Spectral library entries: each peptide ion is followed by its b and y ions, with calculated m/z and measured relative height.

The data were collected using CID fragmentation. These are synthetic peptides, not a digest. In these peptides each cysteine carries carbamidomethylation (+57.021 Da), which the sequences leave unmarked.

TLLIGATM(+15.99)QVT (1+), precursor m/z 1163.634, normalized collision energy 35
1044.576 / 100 = b10
945.507 / 24 = b9
949.502 / 19 = y9
836.418 / 17 = y8
723.334 / 14 = y7
569.366 / 8 = b6
817.449 / 7 = b8
595.276 / 5 = y5
670.413 / 4 = b7
494.228 / 3 = y4
666.313 / 2 = y6
441.307 / 1 = b4
498.329 / 1 = b5
347.193 / 1 = y3
1062.586 / 1 = y10
328.223 / 1 = b3

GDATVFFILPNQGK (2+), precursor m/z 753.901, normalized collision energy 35
543.289 / 100 = y5
964.514 / 54 = b9
656.373 / 47 = y6
1063.594 / 47 = y9
851.430 / 25 = b8
916.525 / 21 = y8
769.457 / 19 = y7
738.346 / 10 = b7
444.209 / 7 = b5
1303.668 / 6 = b12
591.277 / 6 = b6
1162.662 / 4 = y10
446.236 / 2 = y4
1061.567 / 2 = b10
345.140 / 1 = b4
1175.609 / 1 = b11
1360.690 / 1 = b13
667.877 / 1 = y12 2+
332.193 / 1 = y3
1263.710 / 1 = y11
632.358 / 1 = y11 2+
532.300 / 1 = y9 2+
725.390 / 1 = y13 2+
1334.747 / 1 = y12
244.093 / 1 = b3
458.766 / 1 = y8 2+

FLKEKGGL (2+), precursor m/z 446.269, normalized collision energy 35
631.377 / 100 = y6
316.192 / 31 = y6 2+
503.282 / 28 = y5
372.734 / 21 = y7 2+
261.160 / 14 = b2
380.721 / 7 = b7 2+
374.240 / 6 = y4
744.461 / 6 = y7
518.297 / 6 = b4
646.392 / 4 = b5
760.435 / 4 = b7
703.414 / 1 = b6
246.145 / 1 = y3
132.102 / 1 = y1
189.123 / 1 = y2
352.211 / 1 = b6 2+
323.700 / 1 = b5 2+
259.652 / 1 = b4 2+
252.145 / 1 = y5 2+
187.624 / 1 = y4 2+

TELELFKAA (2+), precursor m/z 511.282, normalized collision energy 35
791.466 / 100 = y7
466.758 / 82 = b8 2+
231.098 / 69 = b2
861.472 / 55 = b7
733.377 / 44 = b6
436.255 / 44 = y4
678.382 / 40 = y6
549.340 / 35 = y5
289.187 / 30 = y3
473.224 / 28 = b4
586.308 / 25 = b5
344.182 / 23 = b3
431.239 / 17 = b7 2+
161.092 / 16 = y2
396.237 / 15 = y7 2+
932.509 / 14 = b8
460.758 / 2 = y8 2+
920.509 / 1 = y8
275.173 / 1 = y5 2+

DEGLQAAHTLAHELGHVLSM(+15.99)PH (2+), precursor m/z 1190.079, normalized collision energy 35
1036.506 / 100 = b10
1107.543 / 66 = b11
1272.615 / 44 = y11
1006.514 / 43 = y9
893.430 / 42 = y8
1373.644 / 42 = b13
600.281 / 41 = y5
1135.556 / 39 = y10
1486.729 / 36 = b14
1343.652 / 32 = y12
923.422 / 32 = b9
822.374 / 31 = b8
1779.877 / 29 = b17
487.197 / 29 = y4
1244.602 / 28 = b12
699.349 / 27 = y6
982.992 / 22 = y18 2+
1680.809 / 21 = b16
1694.843 / 20 = y15
946.984 / 19 = b18 2+
836.408 / 18 = y7
1456.737 / 18 = y13
1068.044 / 17 = y20 2+
1557.784 / 17 = y14
1892.961 / 16 = b18
890.442 / 15 = b17 2+
1543.750 / 14 = b15
772.379 / 14 = b15 2+
685.315 / 12 = b7
1039.534 / 11 = y19 2+
614.278 / 8 = b6
1964.976 / 8 = y18
847.925 / 5 = y15 2+
1765.880 / 4 = y16
400.165 / 4 = y3
543.241 / 2 = b5
415.182 / 2 = b4
687.326 / 2 = b13 2+
672.330 / 2 = y12 2+
554.275 / 2 = b11 2+
779.396 / 1 = y14 2+
1836.917 / 1 = y17
1979.993 / 1 = b19

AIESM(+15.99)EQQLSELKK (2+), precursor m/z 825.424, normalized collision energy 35
668.842 / 100 = y11 2+
733.364 / 65 = y12 2+
604.366 / 56 = y5
1102.610 / 42 = y9
973.568 / 37 = y8
717.451 / 33 = y6
845.509 / 28 = y7
1046.482 / 25 = b9
1336.678 / 22 = y11
388.292 / 21 = y3
1375.641 / 20 = b12
789.906 / 20 = y13 2+
517.334 / 19 = y4
933.398 / 14 = b8
625.326 / 14 = y10 2+
677.281 / 13 = b6
275.208 / 12 = y2
1133.514 / 11 = b10
1262.557 / 11 = b11
805.340 / 9 = b7
1249.646 / 8 = y10
1465.720 / 8 = y12
401.203 / 7 = b4
548.238 / 6 = b5
1503.736 / 5 = b13
487.287 / 5 = y8 2+
314.171 / 4 = b3
423.258 / 3 = y7 2+

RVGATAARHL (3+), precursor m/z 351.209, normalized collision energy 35
460.762 / 100 = b9 2+
496.299 / 35 = y4
384.235 / 25 = b4
284.172 / 18 = y5 2+
567.336 / 18 = y5
392.233 / 17 = b8 2+
485.283 / 17 = b5
370.214 / 13 = y7 2+
256.177 / 12 = b2
248.653 / 12 = y4 2+
425.262 / 12 = y3
556.320 / 10 = b6
313.198 / 10 = b3
334.696 / 8 = y6 2+
132.102 / 8 = y1
314.182 / 3 = b7 2+
398.725 / 2 = y8 2+
448.259 / 2 = y9 2+
783.458 / 1 = b8
668.384 / 1 = y6
278.664 / 1 = b6 2+
213.135 / 1 = y3 2+
157.103 / 1 = b3 2+
796.442 / 1 = y8
627.357 / 1 = b7
243.145 / 1 = b5 2+
739.421 / 1 = y7

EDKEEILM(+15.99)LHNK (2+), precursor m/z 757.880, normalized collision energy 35
635.845 / 100 = y10 2+
693.358 / 62 = y11 2+
684.827 / 56 = b11 2+
771.418 / 49 = y6
658.334 / 40 = y5
884.502 / 35 = y7
1013.545 / 34 = y8
1142.587 / 33 = y9
511.299 / 27 = y4
398.215 / 24 = y3
1254.604 / 23 = b10
261.156 / 21 = y2
502.214 / 17 = b4
627.805 / 14 = b10 2+
1117.545 / 12 = b9
631.257 / 12 = b5
857.425 / 12 = b7
744.341 / 11 = b6
1004.461 / 9 = b8
571.797 / 6 = y9 2+
373.172 / 5 = b3
1368.646 / 5 = b11
372.674 / 5 = b6 2+
1270.682 / 4 = y10
245.077 / 2 = b2
429.216 / 2 = b7 2+
507.276 / 1 = y8 2+
386.213 / 1 = y6 2+
1385.709 / 1 = y11

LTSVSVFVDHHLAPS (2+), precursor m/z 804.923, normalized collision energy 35
703.875 / 100 = b13 2+
1406.743 / 36 = b13
752.401 / 25 = b14 2+
776.369 / 22 = y7
668.356 / 21 = b12 2+
1022.505 / 17 = y9
748.381 / 15 = y14 2+
654.341 / 12 = y12 2+
1335.706 / 10 = b12
875.437 / 7 = y8
1208.606 / 7 = y11
1121.574 / 6 = y10
661.342 / 6 = y6
611.814 / 6 = b11 2+
697.857 / 6 = y13 2+
734.408 / 5 = b7
1222.621 / 4 = b11
488.271 / 3 = b5
604.807 / 3 = y11 2+
524.283 / 3 = y5
587.340 / 3 = b6
1085.563 / 3 = b10
543.285 / 2 = b10 2+
561.291 / 2 = y10 2+
274.140 / 2 = y3
948.504 / 2 = b9
438.222 / 2 = y8 2+
401.239 / 1 = b4
387.224 / 1 = y4
1394.706 / 1 = y13
302.171 / 1 = b3
833.477 / 1 = b8
1307.674 / 1 = y12

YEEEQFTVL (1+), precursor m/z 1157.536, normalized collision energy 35
1026.442 / 100 = b8
927.373 / 38 = b7
826.325 / 32 = b6
679.257 / 14 = b5
551.198 / 6 = b4
607.345 / 6 = y5
422.156 / 3 = b3
865.430 / 3 = y7
736.388 / 2 = y6
479.286 / 1 = y4

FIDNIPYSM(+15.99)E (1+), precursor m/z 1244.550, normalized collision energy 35
642.244 / 100 = y5
1097.482 / 7 = y9
1097.497 / 7 = b9
950.462 / 4 = b8
755.328 / 3 = y6
863.430 / 3 = b7
603.314 / 3 = b5
382.128 / 2 = y3
984.398 / 2 = y8
869.371 / 1 = y7
545.191 / 1 = y4
490.230 / 1 = b4
700.366 / 1 = b6
376.187 / 1 = b3

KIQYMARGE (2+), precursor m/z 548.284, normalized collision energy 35
854.383 / 100 = y7
726.324 / 56 = y6
967.467 / 52 = y8
563.261 / 20 = y5
432.220 / 17 = y4
484.237 / 14 = y8 2+
446.247 / 11 = b7 2+
242.186 / 8 = b2
533.308 / 8 = b4
474.758 / 7 = b8 2+
370.245 / 5 = b3
361.183 / 5 = y3
664.349 / 4 = b5
948.508 / 4 = b8
735.386 / 2 = b6
427.695 / 2 = y7 2+
205.082 / 1 = y2
282.134 / 1 = y5 2+
368.197 / 1 = b6 2+
267.158 / 1 = b4 2+

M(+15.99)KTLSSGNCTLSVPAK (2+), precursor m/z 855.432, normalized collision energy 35
1395.661 / 100 = b13
315.203 / 77 = y3
1220.594 / 50 = y12
1133.562 / 42 = y11
1434.726 / 35 = y14
1333.678 / 31 = y13
782.379 / 29 = b15 2+
1046.530 / 23 = y10
781.914 / 21 = y15 2+
501.303 / 21 = y5
1209.560 / 20 = b11
548.742 / 17 = b10 2+
989.508 / 17 = y9
835.398 / 15 = b8
721.355 / 15 = b7
577.301 / 15 = b5
715.435 / 14 = y7
276.138 / 13 = b2
614.387 / 12 = y6
1296.592 / 12 = b12
377.185 / 11 = b3
698.334 / 11 = b13 2+
490.269 / 11 = b4
414.271 / 10 = y4
875.466 / 10 = y8
664.333 / 9 = b6
495.258 / 8 = y9 2+
567.285 / 8 = y11 2+
498.218 / 8 = b9 2+
667.343 / 7 = y13 2+
438.236 / 5 = y8 2+
1096.476 / 5 = b10
418.203 / 5 = b8 2+
1563.750 / 4 = b15
648.800 / 3 = b12 2+
605.284 / 3 = b11 2+
995.428 / 3 = b9
1492.713 / 2 = b14